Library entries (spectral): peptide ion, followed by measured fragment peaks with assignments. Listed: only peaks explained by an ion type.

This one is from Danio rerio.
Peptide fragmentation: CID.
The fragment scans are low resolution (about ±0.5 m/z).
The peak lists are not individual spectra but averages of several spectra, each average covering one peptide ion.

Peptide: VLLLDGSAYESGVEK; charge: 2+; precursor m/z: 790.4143
326.40	22	b(3)
432.20	36	y(4)
519.40	40	y(5)
630.40	26	y(6)-H2O
648.40	39	y(6)
684.80	32	y(13)²⁺
769.60	35	b(8)
781.40	72	prec-H2O²⁺
811.40	100	y(7)
812.60	27	y(7) isotope
882.40	37	y(8)
883.40	22	y(8) isotope
914.60	24	b(9)-H2O
969.40	30	y(9)
1026.60	74	y(10)
1027.60	43	y(10) isotope
1061.60	25	b(10)
1141.60	87	y(11)
1142.60	42	y(11) isotope
1148.80	30	b(11)
1254.60	30	y(12)
ID confidence: almost certain

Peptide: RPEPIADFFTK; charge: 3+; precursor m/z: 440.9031
254.00	73	b(2)
297.20	47	b(5)²⁺
332.80	64	b(6)²⁺
364.40	100	y(6)²⁺
383.20	14	b(3)
395.20	26	y(3)
421.40	13	y(7)²⁺
463.80	14	b(8)²⁺
480.20	27	b(4)
534.40	46	y(9)²⁺
542.20	25	y(4)
593.20	54	b(5)
657.20	43	y(5)
664.40	15	b(6)
728.40	79	y(6)
729.40	31	y(6) isotope
ID confidence: almost certain

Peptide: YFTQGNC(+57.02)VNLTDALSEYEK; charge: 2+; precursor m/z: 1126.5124
439.20	49	y(3)
440.20	17	y(3) isotope
550.20	17	y(4)-H2O
568.40	29	y(4)
655.20	75	y(5)
656.20	38	y(5) isotope
839.40	67	y(7)
840.40	27	y(7) isotope
936.40	14	y(8)-H2O
953.60	19	b(8)-NH3
954.60	71	y(8)
955.40	30	y(8) isotope
970.40	17	b(8)
971.40	32	y(17)²⁺
1055.60	78	y(9)
1067.60	19	b(9)-NH3
1118.00	73	prec-H2O²⁺
1168.60	29	y(10)
1197.80	16	b(10)
1282.80	100	y(11)
1283.80	46	y(11) isotope
1382.00	34	y(12)
1541.60	27	y(13)
1655.80	16	y(14)
1712.80	24	y(15)
1977.20	17	b(17)
ID confidence: almost certain

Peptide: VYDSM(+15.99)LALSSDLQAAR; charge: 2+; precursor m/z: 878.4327
445.40	28	y(4)
558.40	24	y(5)
673.40	37	y(6)
760.60	64	y(7)
778.20	24	b(7)-H2O
796.40	39	b(7)
847.40	100	y(8)
848.60	62	y(8) isotope
869.60	61	prec-H2O²⁺
891.40	25	b(8)-H2O
909.40	28	b(8)
910.40	17	b(8) isotope
960.40	61	y(9)
961.60	38	y(9) isotope
978.60	13	b(9)-H2O
996.40	22	b(9)
1031.60	44	y(10)
1065.60	13	b(10)-H2O
1144.60	14	y(11)
1311.80	21	b(12)
1564.80	11	b(15)-NH3
1582.00	42	b(15)
ID confidence: almost certain

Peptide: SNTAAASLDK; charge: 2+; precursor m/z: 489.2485
303.00	2	b(3)
356.20	3	b(4)-H2O
427.20	2	b(5)-H2O
462.20	5	y(4)
480.20	100	prec-H2O²⁺
498.20	3	b(6)-H2O
533.20	6	y(5)
604.40	8	y(6)
605.40	3	y(6) isotope
675.40	7	y(7)
676.40	3	y(7) isotope
758.40	4	y(8)-H2O
776.40	7	y(8)
777.40	3	y(8) isotope
ID confidence: almost certain